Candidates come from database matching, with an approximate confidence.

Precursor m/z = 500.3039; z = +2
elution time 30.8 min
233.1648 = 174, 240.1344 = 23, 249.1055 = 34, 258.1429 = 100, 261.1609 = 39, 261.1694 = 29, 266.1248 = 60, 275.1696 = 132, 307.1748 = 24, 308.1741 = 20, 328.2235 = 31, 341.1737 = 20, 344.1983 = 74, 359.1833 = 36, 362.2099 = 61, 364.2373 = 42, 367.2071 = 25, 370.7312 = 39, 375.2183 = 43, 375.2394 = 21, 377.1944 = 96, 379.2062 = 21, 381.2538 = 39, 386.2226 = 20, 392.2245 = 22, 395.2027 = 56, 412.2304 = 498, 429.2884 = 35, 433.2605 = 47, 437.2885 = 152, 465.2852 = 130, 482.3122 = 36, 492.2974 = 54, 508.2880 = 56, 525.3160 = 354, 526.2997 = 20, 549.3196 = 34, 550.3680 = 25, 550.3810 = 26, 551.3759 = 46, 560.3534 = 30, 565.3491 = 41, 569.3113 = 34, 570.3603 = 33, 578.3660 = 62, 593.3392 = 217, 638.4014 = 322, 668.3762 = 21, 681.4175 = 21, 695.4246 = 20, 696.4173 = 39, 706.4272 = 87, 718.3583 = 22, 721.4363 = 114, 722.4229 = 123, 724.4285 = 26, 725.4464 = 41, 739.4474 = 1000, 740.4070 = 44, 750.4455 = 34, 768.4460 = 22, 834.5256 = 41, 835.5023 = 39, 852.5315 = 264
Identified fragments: y6 at 739.45, y3 at 412.23, y4 at 525.32, y5 at 638.40, y7 at 852.53, a2 at 233.16, y2 at 275.17, TLIH internal at 465.29, y6-NH3 at 722.42, y6-H2O at 721.44, y2-NH3 at 258.14, b3-H2O at 344.20, b3 at 362.21, HQ internal at 266.12, y3-NH3 at 395.20, y4-NH3 at 508.29, LIHQ internal at 492.30, LIH internal at 364.24, y7-H2O at 834.53, b2 at 261.16, y7-NH3 at 835.50, b5-H2O at 570.36, LTL internal at 328.22
Interpretation: FLTLIHQK
Confidence: firm
Other contenders: -
Molecular formula: C48H78N12O11 | Monoisotopic mass: 998.5913 Da | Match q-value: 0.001 | Observed mass: 998.593 Da | Order taken from the database: Q7-K8

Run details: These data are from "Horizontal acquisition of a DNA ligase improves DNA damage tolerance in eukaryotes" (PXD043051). The origin of the sample is Adineta vaga. Sample details: material: whole animal soluble protein extract. The sample was digested using trypsin. MS used: timsTOF Pro.